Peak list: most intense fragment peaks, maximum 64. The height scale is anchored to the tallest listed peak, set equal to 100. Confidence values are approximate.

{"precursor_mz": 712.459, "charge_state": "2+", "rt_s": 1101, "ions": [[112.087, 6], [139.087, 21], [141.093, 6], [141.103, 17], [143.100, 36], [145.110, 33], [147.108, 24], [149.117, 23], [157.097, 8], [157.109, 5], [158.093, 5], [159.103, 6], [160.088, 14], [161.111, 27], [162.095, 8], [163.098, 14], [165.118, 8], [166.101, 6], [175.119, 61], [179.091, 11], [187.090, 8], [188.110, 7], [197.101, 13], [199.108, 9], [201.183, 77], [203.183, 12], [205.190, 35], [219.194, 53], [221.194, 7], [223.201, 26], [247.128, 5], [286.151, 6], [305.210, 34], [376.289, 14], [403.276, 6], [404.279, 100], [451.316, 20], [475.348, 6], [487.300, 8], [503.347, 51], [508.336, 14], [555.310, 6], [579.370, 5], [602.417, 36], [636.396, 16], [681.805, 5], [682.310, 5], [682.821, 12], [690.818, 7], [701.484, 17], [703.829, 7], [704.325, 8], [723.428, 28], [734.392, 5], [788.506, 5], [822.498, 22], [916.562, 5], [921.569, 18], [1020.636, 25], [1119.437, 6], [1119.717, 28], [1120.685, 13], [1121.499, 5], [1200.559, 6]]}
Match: [iTRAQ8plex]-VVVVSGAGK[iTRAQ8plex]
Match probability: 99%
Could also be: none found
Mods: an iTRAQ 8-plex tag on the N-terminus and an iTRAQ 8-plex tag on K9 | Elemental formula: C50[13C]14H114N16[15N]2O17 | Explained intensity: 36% | Bond coverage: 8 of 8 | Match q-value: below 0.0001
Identified fragments: 305.210 whole tag, 376.289 a1, 404.279 b1, 451.316 y1, 475.348 a2, 503.347 b2, 508.336 y2, 579.370 y3, 602.417 b3, 636.396 y4, 701.484 b4, 723.428 y5, 788.506 b5, 822.498 y6, 916.562 b7, 921.569 y7, 1020.636 y8

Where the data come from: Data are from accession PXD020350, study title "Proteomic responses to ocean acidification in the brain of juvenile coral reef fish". The biological material was derived from Acanthochromis polyacanthus. Conditions of this sample: material: whole brain; time: juvenile, 5 weeks old; extract: protein, tryptic peptides, SCX fractionated; mixed channels: control and elevated CO2 (short-term, long-term, inter-generational) for sensitive and tolerant parental phenotypes. Digested with trypsin. Instrument: Q Exactive HF.